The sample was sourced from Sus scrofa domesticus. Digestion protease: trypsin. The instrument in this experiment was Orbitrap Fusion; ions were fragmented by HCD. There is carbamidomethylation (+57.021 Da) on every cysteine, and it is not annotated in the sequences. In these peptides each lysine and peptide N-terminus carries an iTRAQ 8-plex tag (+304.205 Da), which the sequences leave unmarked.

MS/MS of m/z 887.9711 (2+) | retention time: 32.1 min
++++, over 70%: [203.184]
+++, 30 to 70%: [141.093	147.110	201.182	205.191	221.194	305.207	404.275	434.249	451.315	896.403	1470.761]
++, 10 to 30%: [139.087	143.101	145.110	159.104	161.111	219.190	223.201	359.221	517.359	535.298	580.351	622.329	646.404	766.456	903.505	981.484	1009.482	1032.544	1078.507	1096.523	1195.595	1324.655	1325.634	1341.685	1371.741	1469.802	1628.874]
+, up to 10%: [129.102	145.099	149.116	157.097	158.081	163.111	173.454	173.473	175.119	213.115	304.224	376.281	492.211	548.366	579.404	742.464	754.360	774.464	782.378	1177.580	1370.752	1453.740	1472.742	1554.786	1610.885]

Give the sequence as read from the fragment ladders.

Precursor m/z 887.9711, charge 2+, neutral mass 1773.928 Da.

y-ion series, C-terminus onward, starting at 19.018 (water plus a proton):
y1 451.315: +432.297 = K(+304.21)
y2 580.351: +129.036 = E
y4 766.456: +186.105 = perhaps S + V (order unknown)
y 1341.685: +575.229 = an unread stretch
What is left from the last y ion to MH+: 433.25 = E with the terminal +304.21

b ions, from the N-terminus, starting at a proton (1.007):
b1 434.249: +433.242 = E with the terminal +304.21
b2 535.298: +101.049 = T
b3 622.329: +87.031 = S
b5 896.403: +274.074 = perhaps C(+57.02) + N (order unknown)
b6 1009.482: +113.079 = L/I
b7 1096.523: +87.041 = S
b8 1195.595: +99.072 = V
Gap between the last b ion and the whole peptide (MH+, less water): 561.33 = perhaps E + K(+304.21) (order unknown)

Sequence with mass gaps: ETS[274.074 Da]LSVEK. L is written for L/I.

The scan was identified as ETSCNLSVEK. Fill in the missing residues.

274.074: C[+57.0215]N, 274.074 by calculation
The whole peptide comes to 1773.939 Da, against 1773.928 measured.

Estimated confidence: 0.99
Assigned peaks:
* 434.249 = b(1)+
* 451.315 = y(1)+
* 535.298 = b(2)+
* 580.351 = y(2)+
* 622.329 = b(3)+
* 766.456 = y(4)+
* 896.403 = b(5)+
* 981.484 = a(6)+
* 1009.482 = b(6)+
* 1078.507 = b(7)-H2O+
* 1096.523 = b(7)+
* 1177.580 = b(8)-H2O+
* 1195.595 = b(8)+
* 1324.655 = y(9)-NH3+
* 1341.685 = y(9)+